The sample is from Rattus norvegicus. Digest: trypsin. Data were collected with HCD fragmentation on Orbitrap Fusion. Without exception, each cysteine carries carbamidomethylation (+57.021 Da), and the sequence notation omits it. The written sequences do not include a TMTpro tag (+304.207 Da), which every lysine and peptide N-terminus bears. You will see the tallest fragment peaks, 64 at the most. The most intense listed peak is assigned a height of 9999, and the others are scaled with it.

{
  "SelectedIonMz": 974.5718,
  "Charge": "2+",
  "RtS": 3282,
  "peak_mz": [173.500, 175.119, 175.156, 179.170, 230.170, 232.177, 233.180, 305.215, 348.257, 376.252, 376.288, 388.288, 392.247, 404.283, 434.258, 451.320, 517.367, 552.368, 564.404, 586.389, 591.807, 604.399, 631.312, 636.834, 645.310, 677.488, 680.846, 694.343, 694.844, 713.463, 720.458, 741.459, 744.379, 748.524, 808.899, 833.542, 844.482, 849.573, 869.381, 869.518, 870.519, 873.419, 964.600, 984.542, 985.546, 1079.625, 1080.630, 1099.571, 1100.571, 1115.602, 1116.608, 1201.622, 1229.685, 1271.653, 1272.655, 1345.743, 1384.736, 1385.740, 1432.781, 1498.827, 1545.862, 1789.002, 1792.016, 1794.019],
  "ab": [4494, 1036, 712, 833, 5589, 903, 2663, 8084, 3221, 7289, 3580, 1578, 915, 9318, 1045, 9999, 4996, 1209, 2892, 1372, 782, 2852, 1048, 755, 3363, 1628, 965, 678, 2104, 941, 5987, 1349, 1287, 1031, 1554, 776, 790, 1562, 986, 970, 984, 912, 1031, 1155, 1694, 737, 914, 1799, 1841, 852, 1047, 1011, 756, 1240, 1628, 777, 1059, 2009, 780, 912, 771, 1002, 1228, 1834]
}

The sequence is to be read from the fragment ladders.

Precursor m/z 974.5718 at 2+ works out to 1947.129 Da neutral mass.

y ladder, read from the C-terminal end, beginning with water plus a proton (19.018):
y1 451.320: +432.302 = K(+304.21)
y2 564.404: +113.084 = L/I
y3 677.488: +113.084 = L/I
y4 748.524: +71.036 = A
y5 849.573: +101.049 = T
y6 964.600: +115.027 = D
y7 1079.625: +115.025 = D
Interval from the last y ion to the full peptide (MH+): 868.51 = a gap, not read here

b series, read from the N-terminus, starting from a proton (1.007):
b1 404.283: +403.276 = V with the terminal +304.21
b2 517.367: +113.084 = L/I
b3 604.399: +87.032 = S
b4 741.459: +137.060 = H
b5 869.518: +128.059 = Q
b6 984.542: +115.024 = D
b7 1099.571: +115.029 = D
b9 1271.653: +172.082 = maybe A + T; order not shown
b10 1384.736: +113.083 = L/I
From the last b ion to the whole peptide (MH+, less water): 545.39 = maybe K(+304.21) + L/I; order not shown

VLSHQDDTALLK is the matched peptide, and its calculated mass is 1947.129 Da. Telling L from I takes more than these masses.

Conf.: firm, 99%
Matched peaks:
| m/z | ion |
|---|---|
| 451.320 | y1 |
| 404.283 | b1 |
| 305.215 | intact tag |
| 517.367 | b2 |
| 376.288 | a1 |
| 564.404 | y2 |
| 604.399 | b3 |
| 1100.571 | b7 13C |
| 1099.571 | b7 |
| 677.488 | y3 |
| 1272.655 | b9 13C |
| 849.573 | y5 |
| 586.389 | b3-H2O |
| 741.459 | b4 |
| 1271.653 | b9 |
| 984.542 | b6 |
| 1384.736 | b10 |
| 748.524 | y4 |
| 964.600 | y6 |
| 870.519 | b5 13C |
| 869.518 | b5 |
| 713.463 | a4 |
| 1080.630 | y7 13C |
| 591.807 | b8-H2O 2+ |
| 1079.625 | y7 |